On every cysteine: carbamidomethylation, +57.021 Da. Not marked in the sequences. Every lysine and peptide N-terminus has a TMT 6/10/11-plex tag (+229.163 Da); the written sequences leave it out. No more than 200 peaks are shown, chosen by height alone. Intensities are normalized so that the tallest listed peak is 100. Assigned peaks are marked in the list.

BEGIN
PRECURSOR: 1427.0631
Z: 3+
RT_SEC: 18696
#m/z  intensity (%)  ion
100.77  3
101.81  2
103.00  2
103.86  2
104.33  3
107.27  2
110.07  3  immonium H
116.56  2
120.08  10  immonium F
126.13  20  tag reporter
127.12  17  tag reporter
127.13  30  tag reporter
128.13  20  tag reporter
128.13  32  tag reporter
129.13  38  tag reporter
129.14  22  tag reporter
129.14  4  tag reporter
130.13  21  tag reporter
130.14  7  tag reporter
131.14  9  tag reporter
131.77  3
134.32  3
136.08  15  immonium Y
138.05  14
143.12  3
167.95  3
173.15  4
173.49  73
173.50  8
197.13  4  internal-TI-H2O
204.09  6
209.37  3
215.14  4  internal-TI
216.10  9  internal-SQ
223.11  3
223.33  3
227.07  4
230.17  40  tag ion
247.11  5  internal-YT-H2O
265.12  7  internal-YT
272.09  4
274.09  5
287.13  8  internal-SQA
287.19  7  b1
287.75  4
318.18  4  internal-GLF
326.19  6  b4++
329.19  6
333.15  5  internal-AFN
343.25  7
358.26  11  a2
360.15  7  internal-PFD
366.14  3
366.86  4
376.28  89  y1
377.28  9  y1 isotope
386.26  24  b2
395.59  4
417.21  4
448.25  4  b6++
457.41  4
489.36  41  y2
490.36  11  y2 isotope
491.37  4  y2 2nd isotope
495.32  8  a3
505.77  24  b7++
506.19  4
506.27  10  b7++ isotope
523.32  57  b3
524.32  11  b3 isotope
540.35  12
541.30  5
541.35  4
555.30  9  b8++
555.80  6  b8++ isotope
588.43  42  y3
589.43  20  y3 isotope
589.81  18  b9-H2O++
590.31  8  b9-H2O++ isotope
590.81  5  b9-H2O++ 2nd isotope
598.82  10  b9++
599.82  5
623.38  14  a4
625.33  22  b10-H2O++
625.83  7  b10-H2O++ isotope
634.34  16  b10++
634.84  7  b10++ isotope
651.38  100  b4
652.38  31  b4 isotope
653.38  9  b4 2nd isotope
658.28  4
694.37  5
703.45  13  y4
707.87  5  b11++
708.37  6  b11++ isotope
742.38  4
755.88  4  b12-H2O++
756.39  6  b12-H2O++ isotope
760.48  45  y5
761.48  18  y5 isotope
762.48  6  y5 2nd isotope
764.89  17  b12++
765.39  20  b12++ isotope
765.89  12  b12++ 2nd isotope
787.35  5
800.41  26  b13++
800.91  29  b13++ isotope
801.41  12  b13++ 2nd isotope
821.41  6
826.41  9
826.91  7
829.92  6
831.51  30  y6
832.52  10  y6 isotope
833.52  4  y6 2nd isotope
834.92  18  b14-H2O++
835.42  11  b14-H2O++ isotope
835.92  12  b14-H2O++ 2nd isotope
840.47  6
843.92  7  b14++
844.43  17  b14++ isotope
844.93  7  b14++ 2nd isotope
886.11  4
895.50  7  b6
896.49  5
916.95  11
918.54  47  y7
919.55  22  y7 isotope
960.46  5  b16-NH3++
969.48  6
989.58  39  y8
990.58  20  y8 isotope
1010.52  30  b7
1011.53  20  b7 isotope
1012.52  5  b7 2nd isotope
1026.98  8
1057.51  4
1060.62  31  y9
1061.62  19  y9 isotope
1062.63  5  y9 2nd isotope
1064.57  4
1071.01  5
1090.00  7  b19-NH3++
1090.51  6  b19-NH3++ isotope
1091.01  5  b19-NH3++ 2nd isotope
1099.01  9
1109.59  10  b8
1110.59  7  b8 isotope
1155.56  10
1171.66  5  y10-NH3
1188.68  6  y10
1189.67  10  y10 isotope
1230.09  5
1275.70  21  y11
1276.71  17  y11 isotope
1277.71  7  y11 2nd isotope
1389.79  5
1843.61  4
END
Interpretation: GVHQPFDVSAFNASYSDSGLFGIYTISQAASAGDVIK at M+1
Assignment confidence: 0.35
Could also be: GVHQPFDVSAFN(+0.98)ASYSDSGLFGIYTISQAASAGDVIK, probability 0.25
The 1 Da shift has two readings: isotope or deamidation.
Measured neutral mass: 4278.167 Da (M+1 peak)

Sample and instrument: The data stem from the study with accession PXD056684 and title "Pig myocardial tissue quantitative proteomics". Sample origin: Sus scrofa domesticus. Digest: trypsin. Fragment spectra were generated by HCD and measured on Orbitrap Fusion.